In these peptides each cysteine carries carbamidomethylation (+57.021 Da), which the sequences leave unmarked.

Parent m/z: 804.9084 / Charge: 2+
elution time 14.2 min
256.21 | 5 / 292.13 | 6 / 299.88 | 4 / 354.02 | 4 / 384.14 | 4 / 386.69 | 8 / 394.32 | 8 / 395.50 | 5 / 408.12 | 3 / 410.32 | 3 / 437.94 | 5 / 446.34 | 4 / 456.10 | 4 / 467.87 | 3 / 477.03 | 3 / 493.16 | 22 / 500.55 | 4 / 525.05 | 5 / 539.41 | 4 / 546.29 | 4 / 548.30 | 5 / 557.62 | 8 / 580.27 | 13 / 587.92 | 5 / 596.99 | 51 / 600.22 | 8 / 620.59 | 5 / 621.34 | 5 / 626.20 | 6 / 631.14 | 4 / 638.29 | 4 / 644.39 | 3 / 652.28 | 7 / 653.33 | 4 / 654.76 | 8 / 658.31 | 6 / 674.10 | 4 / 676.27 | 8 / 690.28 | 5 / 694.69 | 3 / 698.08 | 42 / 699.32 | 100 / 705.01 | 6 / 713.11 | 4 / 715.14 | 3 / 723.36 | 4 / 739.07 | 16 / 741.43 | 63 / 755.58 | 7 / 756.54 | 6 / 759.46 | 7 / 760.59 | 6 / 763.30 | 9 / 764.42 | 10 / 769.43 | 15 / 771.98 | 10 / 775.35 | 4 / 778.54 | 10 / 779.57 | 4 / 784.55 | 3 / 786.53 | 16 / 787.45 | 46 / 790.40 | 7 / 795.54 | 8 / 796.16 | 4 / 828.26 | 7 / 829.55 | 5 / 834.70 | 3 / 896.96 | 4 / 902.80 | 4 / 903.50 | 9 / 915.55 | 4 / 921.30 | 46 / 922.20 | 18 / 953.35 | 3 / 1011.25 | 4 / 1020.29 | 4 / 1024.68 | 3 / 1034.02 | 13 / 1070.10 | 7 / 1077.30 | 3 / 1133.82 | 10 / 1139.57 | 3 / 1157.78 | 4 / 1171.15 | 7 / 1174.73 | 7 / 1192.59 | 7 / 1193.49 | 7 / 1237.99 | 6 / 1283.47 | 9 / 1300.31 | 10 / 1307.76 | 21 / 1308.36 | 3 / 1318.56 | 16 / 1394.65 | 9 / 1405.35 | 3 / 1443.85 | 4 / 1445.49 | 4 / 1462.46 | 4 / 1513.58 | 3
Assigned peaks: y_5 (548.30) | y_6 (676.27) | y_7 (763.30) | y_9 (921.30) | y_12 (1192.59) | y_12^2 (596.99) | y_13 (1307.76) | y_14 (1394.65) | y_14^2 (698.08) | b_8 (775.35) | b_13 (1318.56) | y_6-18 (658.31) | y_9-18 (903.50) | b_5-18 (456.10) | b_9-18 (828.26) | y_9+i (922.20)
Assignment: TISDGTISASKQESGK
Match probability: 0.99
Chemical formula: C65H113N19O28; Calculated mass: 1607.8002 Da; Error: +1.2 ppm; Matched intensity: 27%; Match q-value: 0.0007; Organism: Homo sapiens; Observed mass: 1607.802 Da; Order not fixed by the main ion series: T1-I2, G5-I7, Q12-E13, S14-K16

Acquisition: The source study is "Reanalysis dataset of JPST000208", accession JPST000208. Biological source: Homo sapiens. Proteins were proteolysed with trypsin. Note that the instrument was LTQ Orbitrap Velos. Fragments were measured at unit resolution, so match them within 0.5 m/z.